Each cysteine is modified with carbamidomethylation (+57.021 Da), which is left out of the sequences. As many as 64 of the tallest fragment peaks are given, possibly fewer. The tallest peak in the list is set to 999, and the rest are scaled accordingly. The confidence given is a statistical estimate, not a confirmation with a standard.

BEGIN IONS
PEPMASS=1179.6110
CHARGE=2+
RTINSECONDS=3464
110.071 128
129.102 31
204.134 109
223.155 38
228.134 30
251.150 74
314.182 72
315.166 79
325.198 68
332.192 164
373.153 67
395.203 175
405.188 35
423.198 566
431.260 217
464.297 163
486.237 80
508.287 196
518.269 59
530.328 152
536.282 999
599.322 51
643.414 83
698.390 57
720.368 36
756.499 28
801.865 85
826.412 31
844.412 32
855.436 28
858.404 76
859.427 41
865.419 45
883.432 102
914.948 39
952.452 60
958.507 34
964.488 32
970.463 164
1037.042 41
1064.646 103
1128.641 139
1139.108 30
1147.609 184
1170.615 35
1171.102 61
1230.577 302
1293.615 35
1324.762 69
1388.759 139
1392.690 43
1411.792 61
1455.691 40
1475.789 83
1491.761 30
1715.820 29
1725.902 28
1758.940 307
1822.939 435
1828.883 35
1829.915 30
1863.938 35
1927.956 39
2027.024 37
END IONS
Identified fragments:
- 204.134: y2
- 332.192: y3
- 431.260: y4
- 530.328: y5
- 643.414: y6
- 756.499: y7
- 1128.641: y10
- 1388.759: y12
- 1475.789: y13
- 1822.939: y16
- 1037.042: y18^2
- 423.198: b4
- 536.282: b5
- 720.368: b7
- 883.432: b8
- 970.463: b9
- 1230.577: b11
- 1455.691: b13
- 801.865: b14^2
- 1715.820: b15
- 858.404: b15^2
- 1828.883: b16
- 914.948: b16^2
- 1927.956: b17
- 964.488: b17^2
- 2027.024: b18
- 129.102: y1-H2O
- 314.182: y3-H2O
- 315.166: y3-NH3
- 1064.646: y10-CH4SO
- 1324.762: y12-CH4SO
- 1411.792: y13-CH4SO
- 1758.940: y16-CH4SO
- 405.188: b4-H2O
- 518.269: b5-H2O
- 865.419: b8-H2O
- 952.452: b9-H2O
- 395.203: a4
- 508.287: a5
- 855.436: a8
- 1147.609: precursor-CH4SO^2
- 1170.615: precursor-H2O^2
- 1171.102: precursor-NH3^2
- 223.155: internal LH-CO
- 228.134: internal VQ
- 251.150: internal LH
- 373.153: internal PQM(ox)
- 486.237: internal PYPQ
- 599.322: internal PQM(ox)II
- 698.390: internal PQM(ox)IIV
- 110.071: immonium H
Potential peptides:
#1 N(deam)GLHLPSYSPYPQM(ox)IIVVQGK (98%)
Precursor neutral mass: 2357.207 Da
Residues the ladder does not order: N1-L3, P6-S7, P10-Y11, P12-Q13, G20-K21

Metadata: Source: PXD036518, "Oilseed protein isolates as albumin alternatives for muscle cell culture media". Alkaline extraction (pH 12.5), acid precipitation (pH 4.5), resolubilization at pH 7.2, 3 kDa ultrafiltration; DTT/IAA, S-trap trypsin digestion; nanoLC C18 100-min gradient, Orbitrap Exploris 480 DDA. Experimental condition: organism: Glycine max; material: soybean protein isolate; extract: alkaline extraction, acid precipitation, soluble at pH 7.2, ultrafiltration 3 kDa. Cleaved with trypsin. Instrument and fragmentation method: Orbitrap Exploris 480, HCD.